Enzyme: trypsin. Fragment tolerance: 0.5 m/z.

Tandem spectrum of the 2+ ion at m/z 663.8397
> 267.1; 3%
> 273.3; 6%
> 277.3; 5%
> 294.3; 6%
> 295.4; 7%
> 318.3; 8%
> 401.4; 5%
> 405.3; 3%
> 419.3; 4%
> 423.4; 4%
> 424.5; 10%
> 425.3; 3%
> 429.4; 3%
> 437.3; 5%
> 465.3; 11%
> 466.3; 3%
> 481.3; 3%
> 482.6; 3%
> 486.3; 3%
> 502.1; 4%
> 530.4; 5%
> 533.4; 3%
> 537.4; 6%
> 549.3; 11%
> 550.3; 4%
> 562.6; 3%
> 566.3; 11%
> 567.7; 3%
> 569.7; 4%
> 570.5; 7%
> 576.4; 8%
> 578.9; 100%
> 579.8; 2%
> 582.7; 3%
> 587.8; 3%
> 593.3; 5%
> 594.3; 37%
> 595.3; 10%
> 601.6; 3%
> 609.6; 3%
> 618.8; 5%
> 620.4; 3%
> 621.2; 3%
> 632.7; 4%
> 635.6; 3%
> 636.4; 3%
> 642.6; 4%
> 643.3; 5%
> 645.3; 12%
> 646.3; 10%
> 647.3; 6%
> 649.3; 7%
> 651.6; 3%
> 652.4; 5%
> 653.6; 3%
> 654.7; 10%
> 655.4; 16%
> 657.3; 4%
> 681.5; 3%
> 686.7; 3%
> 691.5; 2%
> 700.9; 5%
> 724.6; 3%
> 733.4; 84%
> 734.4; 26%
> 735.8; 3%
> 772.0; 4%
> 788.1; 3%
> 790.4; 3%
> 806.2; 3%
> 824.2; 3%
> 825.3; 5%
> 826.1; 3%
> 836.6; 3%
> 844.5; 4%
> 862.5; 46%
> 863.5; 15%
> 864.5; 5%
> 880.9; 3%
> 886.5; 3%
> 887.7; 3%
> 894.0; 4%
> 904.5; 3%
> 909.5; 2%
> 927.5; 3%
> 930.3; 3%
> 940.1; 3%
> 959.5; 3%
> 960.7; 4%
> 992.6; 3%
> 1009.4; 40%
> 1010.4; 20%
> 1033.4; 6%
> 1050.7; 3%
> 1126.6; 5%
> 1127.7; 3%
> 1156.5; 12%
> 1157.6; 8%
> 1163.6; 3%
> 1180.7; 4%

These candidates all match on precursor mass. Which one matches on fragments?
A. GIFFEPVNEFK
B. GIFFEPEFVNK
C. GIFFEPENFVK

It's A: GIFFEPVNEFK.

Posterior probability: 99%
Assignments: y2+ (294.3); b3+ (318.3); y3-H2O+ (405.3); a4+ (437.3); b4+ (465.3); b4+ 13C (466.3); y4+ (537.4); a5+ (566.3); b5-H2O+ (576.4); y9++ (578.9); b5+ (594.3); b5+ 13C (595.3); precursor-H2O++ (654.7); b6+ (691.5); y6+ (733.4); y6+ 13C (734.4); b7+ (790.4); y7-H2O+ (844.5); y7+ (862.5); y7+ 13C (863.5); b8-H2O+ (886.5); b8+ (904.5); y8+ (1009.4); y8+ 13C (1010.4); b9+ (1033.4); y9+ (1156.5); y9+ 13C (1157.6); b10-NH3+ (1163.6); b10+ (1180.7)